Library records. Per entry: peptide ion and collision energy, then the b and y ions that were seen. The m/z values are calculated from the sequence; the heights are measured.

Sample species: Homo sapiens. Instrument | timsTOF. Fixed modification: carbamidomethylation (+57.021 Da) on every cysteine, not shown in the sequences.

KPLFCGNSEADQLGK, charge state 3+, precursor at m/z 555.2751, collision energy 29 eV
204.13 = 22 "y2"
317.22 = 24 "y3"
409.20 = 61 "b7++"
445.28 = 34 "y4"
452.72 = 26 "b8++"
486.31 = 12 "b4"
560.30 = 52 "y5"
631.34 = 100 "y6"
646.34 = 27 "b5"
663.29 = 38 "y12++"
703.36 = 13 "b6"
760.38 = 34 "y7"
817.40 = 80 "b7"
847.42 = 31 "y8"
904.43 = 31 "b8"

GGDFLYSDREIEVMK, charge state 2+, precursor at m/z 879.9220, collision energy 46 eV
278.15 = 87 "y2"
377.15 = 100 "b4"
490.23 = 72 "b5"
506.26 = 75 "y4"
653.29 = 71 "b6"
855.35 = 72 "b8"
904.49 = 51 "y7"
1106.55 = 13 "y9"
1253.58 = 41 "b11"
1269.61 = 87 "y10"
1382.62 = 71 "b12"

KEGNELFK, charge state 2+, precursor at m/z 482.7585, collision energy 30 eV
429.21 = 51 "b4"
536.31 = 33 "y4"
558.25 = 56 "b5"
650.35 = 41 "y5"
671.34 = 55 "b6"
707.37 = 100 "y6"
818.40 = 14 "b7"
836.41 = 47 "y7"

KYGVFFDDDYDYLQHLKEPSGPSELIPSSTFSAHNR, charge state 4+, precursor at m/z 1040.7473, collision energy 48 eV
289.16 = 77 "y2"
426.22 = 89 "y3"
552.27 = 85 "y10++"
584.29 = 100 "y5"
683.29 = 76 "b11++"
764.82 = 66 "b12++"
919.44 = 69 "y8"
1103.52 = 24 "y10"

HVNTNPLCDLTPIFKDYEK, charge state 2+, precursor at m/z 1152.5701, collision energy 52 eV
351.18 = 100 "b3"
566.27 = 71 "b5"
776.40 = 71 "b7"
829.41 = 55 "y6"
1039.55 = 24 "y8"
1140.59 = 69 "y9"

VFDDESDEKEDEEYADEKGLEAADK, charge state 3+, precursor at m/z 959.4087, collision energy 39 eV
362.17 = 26 "b3"
404.21 = 100 "y4"
477.20 = 41 "b4"
646.34 = 63 "y6"
655.32 = 60 "y12++"
703.36 = 45 "y7"
831.46 = 46 "y8"
906.39 = 29 "y16++"
960.50 = 55 "y9"
1272.52 = 100 "b22++"

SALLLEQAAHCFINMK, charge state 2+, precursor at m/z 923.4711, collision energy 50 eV
272.16 = 56 "b3"
278.15 = 68 "y2"
385.24 = 64 "b4"
392.20 = 100 "y3"
505.28 = 38 "y4"
627.37 = 99 "b6"
755.43 = 45 "b7"
812.38 = 63 "y6"
949.44 = 55 "y7"
1020.48 = 55 "y8"
1091.51 = 72 "y9"
1194.59 = 59 "b11"
1219.57 = 12 "y10"
1348.61 = 78 "y11"
1454.75 = 47 "b13"

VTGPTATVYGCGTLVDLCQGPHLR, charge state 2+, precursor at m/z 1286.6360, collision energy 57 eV
628.33 = 33 "b7"
727.40 = 100 "b8"
867.43 = 9 "y7"
890.46 = 60 "b9"
947.48 = 30 "b10"
980.51 = 43 "y8"
1095.54 = 30 "y9"
1592.76 = 52 "b16"

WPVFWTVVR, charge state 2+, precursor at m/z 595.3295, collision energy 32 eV
373.26 = 100 "y3"
383.21 = 89 "b3"
474.30 = 66 "y4"
530.28 = 61 "b4"
660.38 = 84 "y5"
807.45 = 24 "y6"
906.52 = 61 "y7"
1003.57 = 49 "y8"

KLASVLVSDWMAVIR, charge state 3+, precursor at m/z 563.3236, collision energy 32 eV
458.31 = 54 "y4"
589.35 = 100 "y5"
612.41 = 65 "b6"
711.48 = 51 "b7"
775.43 = 88 "y6"
890.46 = 47 "y7"
913.54 = 49 "b9"
977.49 = 29 "y8"

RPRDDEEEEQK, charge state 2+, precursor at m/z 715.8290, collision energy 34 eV
275.17 = 100 "y2"
410.26 = 97 "b3"
525.29 = 95 "b4"
640.32 = 95 "b5"
662.30 = 30 "y5"
791.34 = 14 "y6"
906.37 = 65 "y7"
1274.55 = 66 "y10"

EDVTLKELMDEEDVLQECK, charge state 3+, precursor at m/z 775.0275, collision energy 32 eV
436.19 = 38 "y3"
446.22 = 41 "y7++"
564.24 = 57 "y4"
632.77 = 100 "y10++"
677.33 = 48 "y5"
686.37 = 61 "b6"
716.83 = 52 "b12++"
774.34 = 50 "b13++"
776.40 = 63 "y6"
823.88 = 98 "b14++"
891.42 = 50 "y7"
928.50 = 68 "b8"
1020.47 = 30 "y8"